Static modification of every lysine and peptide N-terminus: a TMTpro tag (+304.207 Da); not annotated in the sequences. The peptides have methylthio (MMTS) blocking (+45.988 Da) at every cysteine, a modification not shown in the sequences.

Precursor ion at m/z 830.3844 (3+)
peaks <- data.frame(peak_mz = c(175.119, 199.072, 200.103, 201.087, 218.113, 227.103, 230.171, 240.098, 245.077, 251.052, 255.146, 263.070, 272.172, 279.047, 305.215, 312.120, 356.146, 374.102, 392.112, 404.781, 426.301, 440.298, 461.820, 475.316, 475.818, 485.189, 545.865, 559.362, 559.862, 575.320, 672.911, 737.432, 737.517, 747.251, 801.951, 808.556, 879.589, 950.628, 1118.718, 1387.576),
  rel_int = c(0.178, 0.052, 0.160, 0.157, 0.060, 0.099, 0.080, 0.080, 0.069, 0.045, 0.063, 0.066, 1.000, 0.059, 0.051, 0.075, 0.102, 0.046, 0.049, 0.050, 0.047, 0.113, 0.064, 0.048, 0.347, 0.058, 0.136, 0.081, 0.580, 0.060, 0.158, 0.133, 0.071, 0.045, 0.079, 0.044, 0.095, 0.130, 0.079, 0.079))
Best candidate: KAAAPAPEEEM(ox)DECEQA
Est. probability: 0.99
Chemical formula: C90[13C]14H167N21[15N]4O38S3
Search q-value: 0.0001
Organism: Homo sapiens
Cleavage: one end was not made by the enzyme
Residues the ladder does not order: P5-A6, P7-E8, M11-E15, Q16-A17
Matched peaks:
  559.862 b6++
  475.818 b4++
  200.103 y2-H2O
  672.911 b8++
  201.087 y2-NH3
  737.432 b9++
  950.628 b4
  440.298 b3++
  356.146 int(PEE)
  227.103 int(PE)
  879.589 b3
  801.951 b10++
  1118.718 b6
  737.517 b1
  245.077 int(DE)
  263.070 int(M(ox)D)
  218.113 y2
  279.047 int(EC)
  485.189 int(PEEE)
  305.215 whole tag
  404.781 b2++
  392.112 int(EM(ox)D)
  374.102 int(EM(ox)D-H2O)
  251.052 int(EC-CO)
  747.251 int(PEEEM(ox)D)
  808.556 b2

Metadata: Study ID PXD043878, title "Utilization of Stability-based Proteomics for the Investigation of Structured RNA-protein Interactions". The sample was sourced from Homo sapiens. The sample: strain: LNCaP; material: nuclear lysate. Proteins were subjected to digestion with trypsin. Fragmentation: HCD; instrument: Orbitrap Exploris 480.